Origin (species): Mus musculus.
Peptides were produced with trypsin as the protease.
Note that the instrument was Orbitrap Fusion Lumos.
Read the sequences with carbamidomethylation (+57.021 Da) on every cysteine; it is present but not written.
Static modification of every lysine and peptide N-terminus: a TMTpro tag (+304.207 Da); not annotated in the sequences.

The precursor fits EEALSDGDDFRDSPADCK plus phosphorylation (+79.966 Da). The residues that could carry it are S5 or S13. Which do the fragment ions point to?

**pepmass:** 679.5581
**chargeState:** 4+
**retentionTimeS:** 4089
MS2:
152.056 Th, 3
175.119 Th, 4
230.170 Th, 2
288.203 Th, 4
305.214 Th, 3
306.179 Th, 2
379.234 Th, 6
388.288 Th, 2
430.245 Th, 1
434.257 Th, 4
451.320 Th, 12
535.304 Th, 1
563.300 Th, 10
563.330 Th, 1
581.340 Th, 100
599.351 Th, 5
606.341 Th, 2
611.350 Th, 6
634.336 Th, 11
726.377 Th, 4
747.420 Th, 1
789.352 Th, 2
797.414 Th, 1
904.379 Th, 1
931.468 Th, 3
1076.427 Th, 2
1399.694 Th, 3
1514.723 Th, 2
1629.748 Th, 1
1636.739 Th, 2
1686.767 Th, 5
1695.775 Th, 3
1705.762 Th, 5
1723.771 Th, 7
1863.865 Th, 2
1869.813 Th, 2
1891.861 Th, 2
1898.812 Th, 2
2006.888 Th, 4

With the modification on S5 there is a fit to y9 at 1399.694, y10 at 1514.723 and y12 at 1686.767; with it on S13 there is not. EEALS[+79.9663]DGDDFRDSPADCK, with S5 as the site.

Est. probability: 0.98
Explained peaks: 305.214 (intact tag), 306.179 (y2²⁺), 434.257 (b1), 451.320 (y1), 535.304 (a2), 563.300 (b2), 606.341 (a3), 611.350 (y2), 634.336 (b3), 726.377 (y3), 747.420 (b4), 797.414 (y4), 931.468 (b6-H3PO4), 1399.694 (y9), 1514.723 (y10), 1629.748 (y11), 1636.739 (b12-H3PO4), 1686.767 (y12), 1723.771 (b13-H3PO4), 1891.861 (b15-H3PO4), 2006.888 (b16-H3PO4)